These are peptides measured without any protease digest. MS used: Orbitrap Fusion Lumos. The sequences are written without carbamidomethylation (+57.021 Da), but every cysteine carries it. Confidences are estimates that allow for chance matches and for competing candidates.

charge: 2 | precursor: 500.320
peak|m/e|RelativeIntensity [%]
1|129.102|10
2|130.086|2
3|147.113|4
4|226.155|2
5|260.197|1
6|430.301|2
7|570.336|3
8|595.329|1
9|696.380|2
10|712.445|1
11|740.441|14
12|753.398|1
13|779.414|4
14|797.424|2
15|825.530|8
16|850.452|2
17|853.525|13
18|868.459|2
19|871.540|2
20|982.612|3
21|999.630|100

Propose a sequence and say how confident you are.
  KLRGDVAIK - 0.95
  KRDVAVAIK - 0.05
More than one peptide fits the precursor and some of the fragments.

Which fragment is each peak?
129.10: y1-H2O, 130.09: y1-NH3, 147.11: y1, 260.20: y2, 430.30: y4, 570.34: b5, 712.45: a7, 740.44: b7, 825.53: a8, 853.53: b8, 871.54: y8, 999.63: p

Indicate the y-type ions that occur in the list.
y1, y2, y4 and y8.